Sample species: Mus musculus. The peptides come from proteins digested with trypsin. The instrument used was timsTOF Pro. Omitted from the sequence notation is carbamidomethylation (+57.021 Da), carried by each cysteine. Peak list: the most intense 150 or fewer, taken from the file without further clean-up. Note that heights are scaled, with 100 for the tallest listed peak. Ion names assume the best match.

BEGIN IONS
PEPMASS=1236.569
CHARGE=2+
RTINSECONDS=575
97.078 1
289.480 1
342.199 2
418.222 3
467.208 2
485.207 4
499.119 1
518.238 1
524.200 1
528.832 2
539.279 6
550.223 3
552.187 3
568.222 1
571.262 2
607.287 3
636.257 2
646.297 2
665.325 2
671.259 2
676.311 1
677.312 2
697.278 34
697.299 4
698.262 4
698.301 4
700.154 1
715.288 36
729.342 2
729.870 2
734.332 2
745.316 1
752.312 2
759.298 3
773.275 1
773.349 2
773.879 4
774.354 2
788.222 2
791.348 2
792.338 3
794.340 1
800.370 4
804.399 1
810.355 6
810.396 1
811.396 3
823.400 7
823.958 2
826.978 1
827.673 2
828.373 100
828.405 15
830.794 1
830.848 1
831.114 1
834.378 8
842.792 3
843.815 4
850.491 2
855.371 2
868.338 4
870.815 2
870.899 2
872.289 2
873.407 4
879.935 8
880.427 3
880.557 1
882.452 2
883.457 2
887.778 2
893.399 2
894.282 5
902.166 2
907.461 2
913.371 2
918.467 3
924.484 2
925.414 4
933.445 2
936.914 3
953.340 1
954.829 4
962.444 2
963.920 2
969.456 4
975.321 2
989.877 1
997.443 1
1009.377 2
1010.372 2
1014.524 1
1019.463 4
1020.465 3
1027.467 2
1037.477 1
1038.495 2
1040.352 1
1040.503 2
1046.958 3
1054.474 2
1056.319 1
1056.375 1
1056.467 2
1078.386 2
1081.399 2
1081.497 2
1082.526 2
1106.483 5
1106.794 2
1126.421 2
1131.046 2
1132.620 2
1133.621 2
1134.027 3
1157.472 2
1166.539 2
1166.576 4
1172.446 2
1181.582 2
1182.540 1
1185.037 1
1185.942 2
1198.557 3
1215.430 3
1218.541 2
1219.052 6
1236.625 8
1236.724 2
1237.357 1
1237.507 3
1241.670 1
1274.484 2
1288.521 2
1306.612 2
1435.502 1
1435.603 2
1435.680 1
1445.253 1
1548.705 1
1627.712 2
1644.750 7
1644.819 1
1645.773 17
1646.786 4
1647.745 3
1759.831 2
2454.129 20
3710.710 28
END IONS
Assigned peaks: y4 418.222 | y6 676.311 | y8 834.378 | y9 962.444 | y10 1019.463 | y11 1106.483 | y15++ 774.354 | y16 1644.750 | y21++ 1081.497 | b5 485.207 | b7 715.288 | b8 828.373 | b9 925.414 | b10 1038.495 | b11 1166.576 | y16-NH3 1627.712 | y17-NH3++ 870.899 | b6-H2O 568.222 | b7-H2O 697.278 | b7-NH3 698.262 | b8-H2O 810.355 | b14-H2O 1435.680 | a8 800.370 | internal PLQAE 539.279 | y10 13C 1020.465
Shortlist:
1) (pyro)-QAQSSTEIPLQAESGQGTEEEAAK: 99%
Molecular formula: C101H162N28O44
Monoisotopic mass: 2471.1300 Da
Share of listed intensity explained: 41%
Source protein: A-kinase anchor protein 12 (Akap12, Q9WTQ5)
Organism: Mus musculus
Measured neutral mass: 2471.123 Da